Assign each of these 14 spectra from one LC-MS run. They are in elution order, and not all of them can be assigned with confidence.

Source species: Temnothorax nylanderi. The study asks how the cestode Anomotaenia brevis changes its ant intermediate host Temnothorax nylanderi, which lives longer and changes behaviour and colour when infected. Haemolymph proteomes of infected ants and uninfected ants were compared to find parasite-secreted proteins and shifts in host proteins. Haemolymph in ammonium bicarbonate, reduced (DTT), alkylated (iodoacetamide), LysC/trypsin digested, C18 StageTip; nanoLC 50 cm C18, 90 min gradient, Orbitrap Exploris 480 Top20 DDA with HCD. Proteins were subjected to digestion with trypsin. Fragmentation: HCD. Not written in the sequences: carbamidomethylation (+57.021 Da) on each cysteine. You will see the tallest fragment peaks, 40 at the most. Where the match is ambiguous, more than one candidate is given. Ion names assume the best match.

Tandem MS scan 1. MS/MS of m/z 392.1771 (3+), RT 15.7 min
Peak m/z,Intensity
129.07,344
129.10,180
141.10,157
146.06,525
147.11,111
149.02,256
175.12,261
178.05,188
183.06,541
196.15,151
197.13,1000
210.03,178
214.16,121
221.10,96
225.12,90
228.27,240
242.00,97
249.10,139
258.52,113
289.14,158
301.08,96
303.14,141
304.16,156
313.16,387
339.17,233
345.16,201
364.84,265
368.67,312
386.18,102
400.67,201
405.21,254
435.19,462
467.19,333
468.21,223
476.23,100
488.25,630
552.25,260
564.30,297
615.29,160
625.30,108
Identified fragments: y1 +R 175.12, y2 +E 304.16, y3 +T 405.21, y4 +M(+15.99) 552.25, y5^2 +H 345.16, y7^2 +DE 467.19, y4-CH4SO 488.25, y5-CH4SO 625.30, y5-CH4SO^2 313.16, y6-H2O^2 400.67, y7-CH4SO^2 435.19, b2-NH3 225.12, b3-H2O 339.17, b4-H2O 468.21, b5-H2O^2 303.14, a2 214.16, precursor-H2O^3 386.18
Potential peptides: {"QIDEHM(+15.99)TER": "95%"}
Matched intensity: 42%
Bonds covered: 6 of 8
Order not fixed by the main ion series: Q1-I2, D3-E4

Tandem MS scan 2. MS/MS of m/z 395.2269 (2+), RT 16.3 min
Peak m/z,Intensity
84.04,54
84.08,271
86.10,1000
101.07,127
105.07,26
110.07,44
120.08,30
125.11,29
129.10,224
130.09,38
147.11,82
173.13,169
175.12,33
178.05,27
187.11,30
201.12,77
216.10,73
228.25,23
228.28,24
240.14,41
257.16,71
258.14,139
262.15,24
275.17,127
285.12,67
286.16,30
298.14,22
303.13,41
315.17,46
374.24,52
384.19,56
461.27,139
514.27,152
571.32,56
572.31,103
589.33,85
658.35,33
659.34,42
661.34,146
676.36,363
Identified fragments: y1 +K 147.11, y2 +Q 275.17, y3 +V 374.24, y4 +S 461.27, y5 +Q 589.33, y6 +S 676.36, b2 +LS 201.12, y1-H2O 129.10, y1-NH3 130.09, y2-H2O 257.16, y2-NH3 258.14, y5-H2O 571.32, y5-NH3 572.31, y5-H2O^2 286.16, y6-H2O 658.35, y6-NH3 659.34, a2 173.13, int(SV) 187.11, int(SQ) 216.10, int(SQS-H2O) 285.12, int(SQS) 303.13, int(QSV) 315.17, Imm-Q-NH3 84.04, Imm-K-NH3 84.08, Imm-L/I 86.10, Imm-Q 101.07
Potential peptides: {"LSQSVQK": "99%"}
Matched intensity: 84%
Bonds covered: 6 of 6
Order not fixed by the main ion series: none

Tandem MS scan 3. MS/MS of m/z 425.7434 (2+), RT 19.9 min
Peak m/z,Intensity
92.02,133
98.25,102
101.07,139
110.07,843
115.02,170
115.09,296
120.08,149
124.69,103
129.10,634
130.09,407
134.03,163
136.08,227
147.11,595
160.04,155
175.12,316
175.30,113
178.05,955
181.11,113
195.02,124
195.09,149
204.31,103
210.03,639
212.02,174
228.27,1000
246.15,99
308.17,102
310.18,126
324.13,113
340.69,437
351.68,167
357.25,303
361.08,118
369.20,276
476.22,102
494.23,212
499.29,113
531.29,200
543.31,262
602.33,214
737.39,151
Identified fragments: y1 +K 147.11, y3 +PL 357.25, y5 +GE 543.31, y6^2 +H 340.69, y7 +G 737.39, y7^2 369.20, b3 +LGH 308.17, b5 +GE 494.23, y1-H2O 129.10, y1-NH3 130.09, b5-H2O 476.22, int(HGE) 324.13, Imm-H 110.07
Potential peptides: {"LGHGEPLK": "85%"}
Matched intensity: 41%
Bonds covered: 5 of 7
Order not fixed by the main ion series: G4-E5, P6-L7

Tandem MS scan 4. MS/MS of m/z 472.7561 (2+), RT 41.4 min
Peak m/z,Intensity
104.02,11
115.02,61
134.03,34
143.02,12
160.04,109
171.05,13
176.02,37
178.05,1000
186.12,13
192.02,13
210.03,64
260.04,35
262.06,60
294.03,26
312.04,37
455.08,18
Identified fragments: a2 186.12
Potential peptides: {"NVDAIEGVK": "40%"}

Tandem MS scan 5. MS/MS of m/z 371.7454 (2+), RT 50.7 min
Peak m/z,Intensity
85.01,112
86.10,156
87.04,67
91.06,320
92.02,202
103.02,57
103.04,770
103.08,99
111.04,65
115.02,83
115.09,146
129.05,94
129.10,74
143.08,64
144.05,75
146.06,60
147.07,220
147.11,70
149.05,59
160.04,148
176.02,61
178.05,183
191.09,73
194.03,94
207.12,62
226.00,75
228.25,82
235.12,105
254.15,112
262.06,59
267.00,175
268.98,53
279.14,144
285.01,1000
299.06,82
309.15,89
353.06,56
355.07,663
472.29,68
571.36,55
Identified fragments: none made
Potential peptides: unassigned

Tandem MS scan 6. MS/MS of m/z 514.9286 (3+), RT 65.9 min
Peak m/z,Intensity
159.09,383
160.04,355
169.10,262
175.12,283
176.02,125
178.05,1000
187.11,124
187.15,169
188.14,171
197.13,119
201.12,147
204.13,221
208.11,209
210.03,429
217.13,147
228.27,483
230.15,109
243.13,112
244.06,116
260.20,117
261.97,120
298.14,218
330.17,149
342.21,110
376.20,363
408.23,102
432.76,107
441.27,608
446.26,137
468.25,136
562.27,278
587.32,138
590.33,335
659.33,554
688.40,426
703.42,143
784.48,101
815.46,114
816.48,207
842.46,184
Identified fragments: y1 +R 175.12, y4 +SGG 376.20, y5 +W 562.27, y6 +P 659.33, y6^2 330.17, b5 587.32, int(PAE) 298.14, Imm-W 159.09
Potential peptides: {"FKDPVPAEPWSGGR": "90%"}
Matched intensity: 25%
Bonds covered: 5 of 13
Order not fixed by the main ion series: F1-V5, P6-E8, S11-G13

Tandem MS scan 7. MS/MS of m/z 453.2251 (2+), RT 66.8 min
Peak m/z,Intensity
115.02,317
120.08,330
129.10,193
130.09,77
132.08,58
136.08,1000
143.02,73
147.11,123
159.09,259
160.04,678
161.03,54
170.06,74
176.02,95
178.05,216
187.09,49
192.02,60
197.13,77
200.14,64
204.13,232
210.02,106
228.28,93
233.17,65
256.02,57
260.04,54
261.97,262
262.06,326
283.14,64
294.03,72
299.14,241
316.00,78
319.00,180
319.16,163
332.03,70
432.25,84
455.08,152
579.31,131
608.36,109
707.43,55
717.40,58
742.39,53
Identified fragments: y1 +K 147.11, y2 +G 204.13, y3 +D 319.16, y4 +L 432.25, y5 +F 579.31, y6 +Y 742.39, y1-H2O 129.10, y1-NH3 130.09, a2 299.14, Imm-F 120.08, Imm-Y 136.08
Potential peptides: {"YYFLDGK": "98%"}
Matched intensity: 40%
Bonds covered: 6 of 6
Order not fixed by the main ion series: none

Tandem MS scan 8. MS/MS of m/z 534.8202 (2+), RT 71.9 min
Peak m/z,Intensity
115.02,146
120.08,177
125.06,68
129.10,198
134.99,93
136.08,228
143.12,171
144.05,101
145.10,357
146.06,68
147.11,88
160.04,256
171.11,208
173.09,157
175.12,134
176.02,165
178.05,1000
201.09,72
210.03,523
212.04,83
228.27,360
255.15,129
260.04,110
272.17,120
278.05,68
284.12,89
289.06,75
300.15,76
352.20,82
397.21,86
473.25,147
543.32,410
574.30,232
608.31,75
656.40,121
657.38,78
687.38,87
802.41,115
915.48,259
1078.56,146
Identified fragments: y1 +K 147.11, y5 543.32, y6 +L 656.40, b2 +VA 171.11, b3 +E 300.15, y1-H2O 129.10, a2 143.12
Potential peptides: {"VAEILPGELK": "90%"}
Matched intensity: 18%
Bonds covered: 5 of 9
Order not fixed by the main ion series: V1-A2, P6-L9
Likely interfering peptide: TALTHYLDITSNPR, charge 3, m/z 534.62; its peaks: b2 173.09, y1 175.12, y2 272.17, y4 473.25, y5 574.30, y6 687.38, y7 802.41, y9 1078.56

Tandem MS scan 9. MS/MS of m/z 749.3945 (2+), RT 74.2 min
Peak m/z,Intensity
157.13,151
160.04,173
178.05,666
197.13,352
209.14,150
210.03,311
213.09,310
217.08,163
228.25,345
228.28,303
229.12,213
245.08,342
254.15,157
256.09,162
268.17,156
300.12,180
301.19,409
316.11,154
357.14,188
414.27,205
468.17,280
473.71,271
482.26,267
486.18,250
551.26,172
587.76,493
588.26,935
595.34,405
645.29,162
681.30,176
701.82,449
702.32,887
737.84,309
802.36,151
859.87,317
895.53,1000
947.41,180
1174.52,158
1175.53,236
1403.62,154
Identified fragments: y3 +PGK 301.19, y4 +L 414.27, y9 895.53, b3-H2O 256.09, b5-H2O 486.18
Potential peptides: {"EGSETVPGVVELPGK": "60%"}

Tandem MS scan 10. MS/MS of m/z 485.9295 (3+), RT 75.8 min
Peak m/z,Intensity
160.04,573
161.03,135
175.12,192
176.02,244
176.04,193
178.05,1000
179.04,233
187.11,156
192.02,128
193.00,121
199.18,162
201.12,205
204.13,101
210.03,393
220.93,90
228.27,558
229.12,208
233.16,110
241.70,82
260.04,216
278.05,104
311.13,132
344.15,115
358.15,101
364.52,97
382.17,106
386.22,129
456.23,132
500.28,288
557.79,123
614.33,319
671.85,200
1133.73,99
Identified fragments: y1 +R 175.12, y6^2 386.22, y8^2 +VE 500.28, y9^2 +D 557.79, y10^2 +L 614.33, y11^2 +D 671.85, b2 +LD 229.12, a2 201.12, int(DLD) 344.15
Potential peptides: {"LDLDVEGFVHRR": "98%"}
Matched intensity: 25%
Bonds covered: 6 of 11
Order not fixed by the main ion series: V5-E6, G7-R11

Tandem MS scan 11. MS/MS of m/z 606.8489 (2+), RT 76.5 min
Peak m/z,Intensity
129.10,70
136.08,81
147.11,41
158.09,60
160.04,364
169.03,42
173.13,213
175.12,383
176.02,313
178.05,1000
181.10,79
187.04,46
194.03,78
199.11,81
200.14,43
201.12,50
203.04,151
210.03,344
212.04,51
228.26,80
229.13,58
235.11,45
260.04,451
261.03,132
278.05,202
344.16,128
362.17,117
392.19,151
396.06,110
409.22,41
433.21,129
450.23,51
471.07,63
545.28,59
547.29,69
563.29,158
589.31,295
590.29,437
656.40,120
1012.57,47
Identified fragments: y1 +K 147.11, y6 656.40, y9 +NLE 1012.57, b2 +TV 201.12, y1-H2O 129.10, a2 173.13
Potential peptides: {"TVNLEPEIGIK": "35%"}

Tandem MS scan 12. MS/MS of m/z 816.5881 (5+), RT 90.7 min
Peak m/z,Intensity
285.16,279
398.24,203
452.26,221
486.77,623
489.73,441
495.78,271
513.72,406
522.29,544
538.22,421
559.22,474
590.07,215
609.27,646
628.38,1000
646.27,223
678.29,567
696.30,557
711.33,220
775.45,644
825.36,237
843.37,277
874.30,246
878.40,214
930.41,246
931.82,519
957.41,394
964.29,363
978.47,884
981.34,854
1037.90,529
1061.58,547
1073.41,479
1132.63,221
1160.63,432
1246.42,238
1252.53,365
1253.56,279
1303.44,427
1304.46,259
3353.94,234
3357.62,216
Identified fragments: y8 978.47, y8^2 489.73, y11 +GGC 1252.53, b6 628.38, b7 +F 775.45, b8^2 +Q 452.26, b9^2 +S 495.78, b10 +A 1061.58, b11 +V 1160.63, b9-H2O^2 486.77, b10-H2O^2 522.29
Potential peptides: {"RAVTSLFQSAVIQESGSTTHHEVDVFGGCPTDFSFHK": "60%"}

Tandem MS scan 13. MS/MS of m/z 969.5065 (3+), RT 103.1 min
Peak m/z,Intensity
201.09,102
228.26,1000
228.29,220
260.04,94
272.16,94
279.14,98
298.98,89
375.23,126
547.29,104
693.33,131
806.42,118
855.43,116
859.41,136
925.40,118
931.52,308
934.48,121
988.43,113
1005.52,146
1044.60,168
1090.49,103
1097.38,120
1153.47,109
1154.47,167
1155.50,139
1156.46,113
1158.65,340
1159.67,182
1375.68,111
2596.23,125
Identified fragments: y3 +SLR 375.23, y8 931.52, y9 +I 1044.60, y10 +N 1158.65, b7 693.33, b8 +I 806.42, b9 +Q 934.48, b10 +A 1005.52
Potential peptides: {"HVGDLGNIQANSAGEATINITDNIISLR": "90%"}
Matched intensity: 30%
Bonds covered: 8 of 27
Order not fixed by the main ion series: H1-N7, N11-I18, T21-I25, S26-R28

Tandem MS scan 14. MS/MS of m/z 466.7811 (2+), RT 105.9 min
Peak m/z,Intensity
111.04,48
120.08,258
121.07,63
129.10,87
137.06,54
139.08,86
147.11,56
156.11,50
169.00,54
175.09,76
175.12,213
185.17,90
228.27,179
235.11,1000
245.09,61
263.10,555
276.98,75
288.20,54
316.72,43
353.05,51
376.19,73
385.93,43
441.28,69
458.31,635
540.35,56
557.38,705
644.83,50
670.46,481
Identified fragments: y1 +R 175.12, y2 +L 288.20, y4 +GL 458.31, y5 +V 557.38, y6 +L 670.46, b2 +DF 263.10, b3 +L 376.19, y4-NH3 441.28, y5-NH3 540.35, b2-H2O 245.09, a2 235.11, Imm-F 120.08
Potential peptides: {"DFLVGLLR": "85%"}
Matched intensity: 79%
Bonds covered: 5 of 7
Order not fixed by the main ion series: D1-F2, G5-L6